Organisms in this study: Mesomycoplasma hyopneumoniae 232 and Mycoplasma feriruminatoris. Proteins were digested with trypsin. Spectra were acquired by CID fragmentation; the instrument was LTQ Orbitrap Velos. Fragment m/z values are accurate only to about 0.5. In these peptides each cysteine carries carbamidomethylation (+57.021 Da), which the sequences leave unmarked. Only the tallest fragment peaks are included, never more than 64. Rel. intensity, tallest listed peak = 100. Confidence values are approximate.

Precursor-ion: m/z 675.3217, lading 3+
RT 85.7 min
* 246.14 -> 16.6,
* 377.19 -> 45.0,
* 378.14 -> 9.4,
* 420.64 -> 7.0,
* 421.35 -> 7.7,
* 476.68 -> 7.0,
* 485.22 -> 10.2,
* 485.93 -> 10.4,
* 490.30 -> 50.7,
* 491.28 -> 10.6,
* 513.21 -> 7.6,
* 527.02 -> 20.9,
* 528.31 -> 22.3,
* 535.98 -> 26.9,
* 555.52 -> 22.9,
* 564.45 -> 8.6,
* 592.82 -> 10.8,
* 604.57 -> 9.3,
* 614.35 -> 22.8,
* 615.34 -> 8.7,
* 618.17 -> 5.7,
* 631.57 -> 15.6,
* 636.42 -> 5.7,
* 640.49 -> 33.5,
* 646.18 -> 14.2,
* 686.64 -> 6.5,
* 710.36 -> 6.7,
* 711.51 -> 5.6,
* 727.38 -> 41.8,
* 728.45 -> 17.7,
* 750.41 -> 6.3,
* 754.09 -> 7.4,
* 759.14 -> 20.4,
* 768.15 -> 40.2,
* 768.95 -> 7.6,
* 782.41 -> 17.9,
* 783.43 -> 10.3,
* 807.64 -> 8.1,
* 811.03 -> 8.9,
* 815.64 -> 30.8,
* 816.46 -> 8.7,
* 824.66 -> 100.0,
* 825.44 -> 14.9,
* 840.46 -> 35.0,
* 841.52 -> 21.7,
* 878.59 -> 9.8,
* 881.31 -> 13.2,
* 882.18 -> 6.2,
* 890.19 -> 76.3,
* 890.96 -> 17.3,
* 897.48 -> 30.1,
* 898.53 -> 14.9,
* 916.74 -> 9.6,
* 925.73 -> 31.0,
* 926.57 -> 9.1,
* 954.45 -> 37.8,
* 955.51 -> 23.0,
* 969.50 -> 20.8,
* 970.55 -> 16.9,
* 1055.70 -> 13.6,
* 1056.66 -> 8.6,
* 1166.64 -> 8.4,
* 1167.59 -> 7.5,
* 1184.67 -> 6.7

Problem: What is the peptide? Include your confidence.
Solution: NHTNFLLETGDEYLMAR
Certainty: 0.99

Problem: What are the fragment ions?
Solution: y2 (246.14); y3 (377.19); y4 (490.30); y6 (782.41); y7 (897.48); y8 (954.45); y9²⁺ (528.31); y10 (1184.67); y10²⁺ (592.82); b5 (614.35); b6 (727.38); b7 (840.46); b7²⁺ (420.64); b8 (969.50); b8²⁺ (485.22); b9²⁺ (535.98); b10²⁺ (564.45); b12²⁺ (686.64); b13²⁺ (768.15); b14²⁺ (824.66); b15²⁺ (890.19); b16²⁺ (925.73); y5-NH3 (636.42); y11-H2O²⁺ (640.49); b6-NH3 (710.36); b9-H2O²⁺ (527.02); b10-H2O²⁺ (555.52); b14-H2O²⁺ (815.64); y3 M+1 (378.14); y4 M+1 (491.28); b5 M+1 (615.34); b6 M+1 (728.45); y6 M+1 (783.43); b7 M+1 (841.52); y7 M+1 (898.53)

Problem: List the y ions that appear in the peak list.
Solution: y2, y3, y4, y6, y7, y8, y9 and y10.

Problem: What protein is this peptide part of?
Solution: Phosphoenolpyruvate-protein phosphotransferase (ptsI, Q600I5, Mesomycoplasma hyopneumoniae), residues 113 to 129.

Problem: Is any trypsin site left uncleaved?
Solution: Count: 0.

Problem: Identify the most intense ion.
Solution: m/z 824.66 is due to b14²⁺, that is, the first 14 residues (NHTNFLLETGDEYL), charge 2+.